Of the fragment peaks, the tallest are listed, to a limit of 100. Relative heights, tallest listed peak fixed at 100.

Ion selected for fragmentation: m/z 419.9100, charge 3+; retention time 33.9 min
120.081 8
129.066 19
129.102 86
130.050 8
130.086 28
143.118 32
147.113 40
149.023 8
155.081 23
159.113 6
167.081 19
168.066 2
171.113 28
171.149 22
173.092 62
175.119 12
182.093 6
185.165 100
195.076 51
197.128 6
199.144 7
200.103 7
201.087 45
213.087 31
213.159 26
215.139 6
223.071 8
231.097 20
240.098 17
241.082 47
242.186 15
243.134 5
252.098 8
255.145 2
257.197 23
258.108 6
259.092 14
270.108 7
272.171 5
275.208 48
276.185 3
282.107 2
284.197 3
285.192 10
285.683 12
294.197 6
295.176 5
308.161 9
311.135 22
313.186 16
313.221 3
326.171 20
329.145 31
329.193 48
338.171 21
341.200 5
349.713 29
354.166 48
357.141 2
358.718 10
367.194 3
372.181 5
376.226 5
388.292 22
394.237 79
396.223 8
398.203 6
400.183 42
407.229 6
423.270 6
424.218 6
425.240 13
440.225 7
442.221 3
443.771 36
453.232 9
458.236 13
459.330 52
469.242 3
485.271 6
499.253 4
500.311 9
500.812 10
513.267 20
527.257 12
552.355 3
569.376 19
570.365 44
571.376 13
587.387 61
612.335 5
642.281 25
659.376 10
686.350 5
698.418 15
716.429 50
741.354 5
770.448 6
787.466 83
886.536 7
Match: EELRSLARQR
P(correct): 30%
Neutral mass: 1256.708 Da
Peak assignments: 175.119 is y1 | 886.536 is y7 | 443.771 is y7++ | 500.311 is y8++ | 259.092 is b2 | 372.181 is b3 | 308.161 is b5++ | 241.082 is b2-H2O | 354.166 is b3-H2O | 231.097 is a2 | 500.812 is y8++ iso1

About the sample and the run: Sample: Homo sapiens. Proteins were subjected to digestion with trypsin. Ion dissociation was performed by HCD.